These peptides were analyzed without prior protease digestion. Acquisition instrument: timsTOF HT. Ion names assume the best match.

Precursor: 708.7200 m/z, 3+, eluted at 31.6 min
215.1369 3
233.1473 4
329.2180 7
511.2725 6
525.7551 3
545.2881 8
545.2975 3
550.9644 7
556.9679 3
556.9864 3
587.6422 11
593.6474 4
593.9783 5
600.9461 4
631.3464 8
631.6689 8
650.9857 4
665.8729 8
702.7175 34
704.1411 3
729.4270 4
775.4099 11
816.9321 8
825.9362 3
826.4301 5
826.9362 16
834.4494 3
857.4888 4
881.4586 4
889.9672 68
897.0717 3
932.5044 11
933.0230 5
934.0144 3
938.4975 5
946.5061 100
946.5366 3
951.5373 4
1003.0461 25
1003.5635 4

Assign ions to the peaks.
m/z 233.1473: y2 +LT
m/z 951.5373: y8
m/z 329.2180: b3 +KSL
m/z 729.4270: b7
m/z 857.4888: b8 +Q
m/z 775.4099: b14++
m/z 825.9362: b15++ +T
m/z 889.9672: b16++ +Q
m/z 946.5061: b17++ +L
m/z 1003.0461: b18++ +L
m/z 215.1369: y2-H2O
m/z 816.9321: b15-H2O++
m/z 881.4586: b16-NH3++
m/z 702.7175: precursor-H2O+++

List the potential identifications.
KSLPFGVQSTQRGYTQLLT - 99%

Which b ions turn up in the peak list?
b3, b7, b8, b14, b15, b16, b17 and b18.

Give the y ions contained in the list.
y2 and y8.

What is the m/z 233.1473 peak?
m/z 233.1473, ion y2, the last 2 residues (LT), charge 1+.